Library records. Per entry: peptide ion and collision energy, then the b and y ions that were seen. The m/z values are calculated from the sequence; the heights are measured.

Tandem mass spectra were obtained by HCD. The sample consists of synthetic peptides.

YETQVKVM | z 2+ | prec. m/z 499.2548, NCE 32
picco 848.451: 14 = b7
picco 834.439: 100 = y7
picco 705.396: 32 = y6
picco 621.288: 9 = b5
picco 604.349: 11 = y5
picco 476.290: 17 = y4
picco 394.161: 19 = b3
picco 377.222: 34 = y3
picco 353.202: 5 = y6++
picco 293.113: 57 = b2
picco 249.127: 18 = y2
picco 150.058: 48 = y1

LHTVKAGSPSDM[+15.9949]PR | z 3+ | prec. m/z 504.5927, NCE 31
picco 933.409: 18 = y9
picco 862.372: 22 = y8
picco 718.319: 57 = y6
picco 699.843: 25 = y13++
picco 631.314: 85 = y12++
picco 621.266: 27 = y5
picco 534.234: 9 = y4
picco 531.256: 37 = y10++
picco 419.207: 16 = y3
picco 359.663: 80 = y6++
picco 352.198: 14 = b3
picco 251.150: 100 = b2
picco 175.119: 10 = y1

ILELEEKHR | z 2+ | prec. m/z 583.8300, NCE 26
picco 1053.569: 8 = y8
picco 940.485: 100 = y7
picco 855.482: 4 = b7
picco 811.442: 44 = y6
picco 727.387: 7 = b6
picco 698.358: 38 = y5
picco 598.345: 5 = b5
picco 569.315: 25 = y4
picco 527.288: 65 = y8++
picco 470.746: 55 = y7++
picco 469.302: 4 = b4
picco 440.273: 13 = y3
picco 406.225: 18 = y6++
picco 356.218: 28 = b3
picco 312.178: 26 = y2
picco 227.175: 50 = b2
picco 175.119: 28 = y1

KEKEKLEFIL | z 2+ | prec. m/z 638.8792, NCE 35
picco 1032.572: 67 = b8
picco 1019.614: 19 = y8
picco 885.504: 51 = b7
picco 762.476: 7 = y6
picco 756.461: 22 = b6
picco 643.377: 21 = b5
picco 573.332: 56 = b9++
picco 516.790: 100 = b8++
picco 515.282: 18 = b4
picco 443.256: 25 = b7++
picco 386.240: 20 = b3
picco 378.734: 8 = b6++
picco 258.145: 29 = b2
picco 245.186: 34 = y2
picco 132.102: 21 = y1

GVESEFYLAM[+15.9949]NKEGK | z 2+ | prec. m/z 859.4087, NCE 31
picco 1571.705: 3 = b14
picco 1561.720: 8 = y13
picco 1514.683: 6 = b13
picco 1432.678: 25 = y12
picco 1345.646: 17 = y11
picco 1216.603: 63 = y10
picco 1143.503: 2 = b10
picco 1069.535: 86 = y9
picco 996.467: 7 = b9
picco 925.430: 9 = b8
picco 906.471: 81 = y8
picco 830.898: 4 = y14++
picco 812.346: 15 = b7
picco 793.387: 100 = y7
picco 781.364: 33 = y13++
picco 722.350: 45 = y6
picco 716.842: 36 = y12++
picco 693.324: 2 = b12++
picco 673.326: 13 = y11++
picco 649.283: 14 = b6
picco 608.805: 19 = y10++
picco 575.315: 31 = y5
picco 535.271: 6 = y9++
picco 502.214: 25 = b5
picco 461.272: 20 = y4
picco 453.739: 3 = y8++
picco 373.172: 18 = b4
picco 333.177: 24 = y3
picco 286.140: 38 = b3
picco 204.134: 48 = y2
picco 157.097: 80 = b2
picco 147.113: 12 = y1

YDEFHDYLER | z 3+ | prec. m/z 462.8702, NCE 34
picco 979.463: 12 = y7
picco 832.395: 44 = y6
picco 807.294: 4 = b6
picco 695.336: 100 = y5
picco 692.267: 1 = b5
picco 612.270: 31 = y9++
picco 580.309: 61 = y4
picco 554.757: 7 = y8++
picco 490.235: 24 = y7++
picco 417.246: 12 = y3
picco 416.701: 89 = y6++
picco 408.140: 2 = b3
picco 304.162: 14 = y2
picco 279.098: 11 = b2
picco 175.119: 32 = y1